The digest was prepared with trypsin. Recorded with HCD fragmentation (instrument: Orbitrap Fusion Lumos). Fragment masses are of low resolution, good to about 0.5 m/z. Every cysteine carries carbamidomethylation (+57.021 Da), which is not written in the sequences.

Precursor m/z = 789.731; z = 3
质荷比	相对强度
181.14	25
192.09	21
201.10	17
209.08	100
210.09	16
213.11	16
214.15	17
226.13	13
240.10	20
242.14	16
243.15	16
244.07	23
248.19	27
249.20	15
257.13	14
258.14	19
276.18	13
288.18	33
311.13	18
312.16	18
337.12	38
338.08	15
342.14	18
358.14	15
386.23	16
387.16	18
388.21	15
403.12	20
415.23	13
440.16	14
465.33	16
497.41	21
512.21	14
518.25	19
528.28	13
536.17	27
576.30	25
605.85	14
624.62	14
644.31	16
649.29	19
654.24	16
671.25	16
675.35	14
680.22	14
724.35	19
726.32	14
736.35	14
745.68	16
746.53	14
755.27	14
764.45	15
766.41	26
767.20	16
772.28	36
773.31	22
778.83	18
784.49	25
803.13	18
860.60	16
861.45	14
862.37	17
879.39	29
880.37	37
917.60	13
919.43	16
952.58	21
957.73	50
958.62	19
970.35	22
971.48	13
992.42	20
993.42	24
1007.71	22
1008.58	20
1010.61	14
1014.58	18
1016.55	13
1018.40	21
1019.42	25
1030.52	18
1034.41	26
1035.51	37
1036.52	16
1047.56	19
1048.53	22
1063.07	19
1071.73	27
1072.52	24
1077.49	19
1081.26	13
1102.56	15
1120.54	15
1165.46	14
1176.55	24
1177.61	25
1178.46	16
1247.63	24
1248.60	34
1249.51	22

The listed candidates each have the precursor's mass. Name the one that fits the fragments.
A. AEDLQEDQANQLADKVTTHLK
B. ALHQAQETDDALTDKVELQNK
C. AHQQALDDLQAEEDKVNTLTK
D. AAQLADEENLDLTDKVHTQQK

C = AHQQALDDLQAEEDKVNTLTK.

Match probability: 0.99
Explained peaks: y2 (248.19); y5 (576.30); y6 (675.35); y9 (1047.56); y10 (1176.55); y11 (1247.63); b2 (209.08); b3 (337.12); b5 (536.17); b6 (649.29); b8 (879.39); b8++ (440.16); b9 (992.42); b10 (1120.54); y9-NH3 (1030.52); b5-H2O (518.25); b8-NH3 (862.37); y3++ or a2 (181.14)